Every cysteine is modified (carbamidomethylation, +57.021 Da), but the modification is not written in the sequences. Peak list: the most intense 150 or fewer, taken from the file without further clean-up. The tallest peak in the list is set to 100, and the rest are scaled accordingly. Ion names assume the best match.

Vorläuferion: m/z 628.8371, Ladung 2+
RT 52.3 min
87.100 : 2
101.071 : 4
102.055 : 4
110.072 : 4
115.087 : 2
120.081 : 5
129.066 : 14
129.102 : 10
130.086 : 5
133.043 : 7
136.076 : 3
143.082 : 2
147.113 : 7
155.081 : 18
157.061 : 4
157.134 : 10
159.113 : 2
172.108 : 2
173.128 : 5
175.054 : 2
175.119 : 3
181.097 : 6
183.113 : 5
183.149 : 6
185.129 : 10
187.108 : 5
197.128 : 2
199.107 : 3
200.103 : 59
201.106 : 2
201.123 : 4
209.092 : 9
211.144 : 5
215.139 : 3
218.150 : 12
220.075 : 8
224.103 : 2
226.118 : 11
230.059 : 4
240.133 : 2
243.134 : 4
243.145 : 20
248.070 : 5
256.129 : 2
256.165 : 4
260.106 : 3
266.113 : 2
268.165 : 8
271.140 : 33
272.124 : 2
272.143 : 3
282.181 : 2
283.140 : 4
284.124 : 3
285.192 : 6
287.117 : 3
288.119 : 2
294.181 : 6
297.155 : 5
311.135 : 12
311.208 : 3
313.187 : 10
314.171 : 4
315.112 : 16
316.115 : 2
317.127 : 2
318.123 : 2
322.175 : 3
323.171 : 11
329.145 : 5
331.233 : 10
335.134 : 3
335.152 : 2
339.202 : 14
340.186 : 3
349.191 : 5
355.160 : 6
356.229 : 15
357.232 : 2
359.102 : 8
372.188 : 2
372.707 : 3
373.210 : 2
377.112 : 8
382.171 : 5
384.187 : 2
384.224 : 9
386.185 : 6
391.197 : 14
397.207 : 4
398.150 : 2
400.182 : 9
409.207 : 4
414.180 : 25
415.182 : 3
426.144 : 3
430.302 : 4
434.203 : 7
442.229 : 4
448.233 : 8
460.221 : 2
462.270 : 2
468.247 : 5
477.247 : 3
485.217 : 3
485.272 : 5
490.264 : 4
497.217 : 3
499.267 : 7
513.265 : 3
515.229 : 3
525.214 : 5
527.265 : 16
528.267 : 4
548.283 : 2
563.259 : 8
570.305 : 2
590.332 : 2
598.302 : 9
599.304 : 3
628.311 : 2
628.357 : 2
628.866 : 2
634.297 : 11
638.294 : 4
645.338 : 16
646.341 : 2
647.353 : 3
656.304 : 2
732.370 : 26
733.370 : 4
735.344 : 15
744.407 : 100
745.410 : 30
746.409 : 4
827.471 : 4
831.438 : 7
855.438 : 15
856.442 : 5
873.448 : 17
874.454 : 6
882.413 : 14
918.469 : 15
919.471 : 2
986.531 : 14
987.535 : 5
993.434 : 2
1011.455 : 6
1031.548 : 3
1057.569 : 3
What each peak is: 147.113 (y1 +K), 218.150 (y2 +A), 331.233 (y3 +I), 430.302 (y4 +V), 590.332 (y5 +C), 647.353 (y6 +G), 744.407 (y7 +P), 372.707 (y7^2), 873.448 (y8 +E), 986.531 (y9 +L), 1057.569 (y10 +A), 129.066 (b2 +AG), 200.103 (b3 +A), 271.140 (b4 +A), 384.224 (b5 +L), 513.265 (b6 +E), 129.102 (y1-18), 130.086 (y1-17), 201.123 (y2-17), 855.438 (y8-18), 101.071 (a2), 172.108 (a3), 243.145 (a4), 356.229 (a5), 485.272 (a6), 256.165 (int(AAL)), 266.113 (int(EPG-18)), 284.124 (int(EPG)), 313.187 (int(GAAL)), 314.171 (int(ALE)), 315.112 (int(PGC)), 317.127 (int(GCV)), 322.175 (int(LEP-18)), 340.186 (int(LEP)), 397.207 (int(LEPG)), 414.180 (int(PGCV)), 527.265 (int(PGCVI)), 598.302 (int(PGCVIA)), 102.055 (immonium E), 133.043 (immonium C(cam)), 201.106 (b3 13C), 272.143 (b4 13C), 316.115 (int(PGC) 13C), 357.232 (a5 13C), 373.210 (y7^2 13C), 415.182 (int(PGCV) 13C), 528.267 (int(PGCVI) 13C), 599.304 (int(PGCVIA) 13C), 745.410 (y7 13C), 746.409 (y7 13C2), 856.442 (y8-18 13C), 874.454 (y8 13C), 987.535 (y9 13C)
Likeliest peptide: AGAALEPGCVIAK
Posterior probability: 99%
Next best: none
Precursor mass error: +0.2 ppm | Share of listed intensity explained: 51% | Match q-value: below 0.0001 | Source protein: acetyl-CoA carboxylase (acaca, A0A8C4HG19) | Location: 843-855
Probably co-isolated: CSEFTADICR, 2+, precursor 629.76. Ions: 175.119 (y1), 248.070 (b2), 335.152 (y2), 377.112 (b3), 448.233 (y3), 563.259 (y4), 634.297 (y5), 735.344 (y6), 882.413 (y7), 1011.455 (y8)

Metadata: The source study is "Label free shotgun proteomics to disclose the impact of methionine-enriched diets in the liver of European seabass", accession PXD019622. Derived from Dicentrarchus labrax. Sample conditions: material: liver; time: 85 days of feeding. Protease used: trypsin. Instrument: Q Exactive.